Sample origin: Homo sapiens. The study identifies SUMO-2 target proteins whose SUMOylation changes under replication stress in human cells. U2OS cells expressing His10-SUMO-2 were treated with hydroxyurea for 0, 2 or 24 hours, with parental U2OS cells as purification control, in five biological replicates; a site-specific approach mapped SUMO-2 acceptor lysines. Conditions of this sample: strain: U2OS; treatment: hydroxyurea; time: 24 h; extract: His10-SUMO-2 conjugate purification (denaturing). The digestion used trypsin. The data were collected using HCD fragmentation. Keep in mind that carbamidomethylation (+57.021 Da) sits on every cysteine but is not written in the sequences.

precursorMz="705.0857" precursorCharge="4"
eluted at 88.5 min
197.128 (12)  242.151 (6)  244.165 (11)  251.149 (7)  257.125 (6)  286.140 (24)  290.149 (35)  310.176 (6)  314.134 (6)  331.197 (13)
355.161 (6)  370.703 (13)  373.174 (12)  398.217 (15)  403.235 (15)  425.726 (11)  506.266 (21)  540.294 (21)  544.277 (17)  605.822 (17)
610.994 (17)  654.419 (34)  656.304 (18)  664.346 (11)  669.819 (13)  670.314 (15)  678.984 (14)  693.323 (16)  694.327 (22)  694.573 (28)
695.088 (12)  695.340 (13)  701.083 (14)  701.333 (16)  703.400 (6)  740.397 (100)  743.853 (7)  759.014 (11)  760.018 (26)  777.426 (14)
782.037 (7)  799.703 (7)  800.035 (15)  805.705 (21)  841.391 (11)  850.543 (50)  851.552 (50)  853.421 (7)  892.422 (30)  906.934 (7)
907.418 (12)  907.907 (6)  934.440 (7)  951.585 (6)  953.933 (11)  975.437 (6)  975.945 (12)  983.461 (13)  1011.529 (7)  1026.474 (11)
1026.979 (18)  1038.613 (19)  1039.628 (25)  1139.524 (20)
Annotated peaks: y2 +YK = 310.176 | y4 +SF = 544.277 | y6 +PV = 740.397 | y6 2+ = 370.703 | y15 2+ = 934.440 | y17 2+ +SP = 1026.474 | y19 2+ +PE = 1139.524 | y19 3+ = 760.018 | y20 3+ +H = 805.705 | y22 3+ +FI = 892.422 | b2 +[Carbamyl]-VF = 290.149 | b3 +I = 403.235 | b4 +H = 540.294 | b7 +PES = 853.421 | b14 2+ = 841.391 | b16 2+ +MH = 975.437 | b17 3+ +Q = 693.323 | y7-H2O 2+ = 425.726 | int. PST = 286.140 | int. PES = 314.134 | int. SPST = 373.174 | int. FIH = 398.217 | b16 2+ isotope = 975.945 | y17 2+ isotope = 1026.979
Top hit: [Carbamyl]-VFIHPESPSTGHYWMHQPVSFYK
Match probability: 0.99
Next best: none close
Calculated monoisotopic mass: 2816.3169 Da
Explained intensity: 44%
Source protein: MAX gene-associated protein (MGA, Q8IWI9)
Location: 156-178
Taxon: Homo sapiens
Observed mass: 2816.314 Da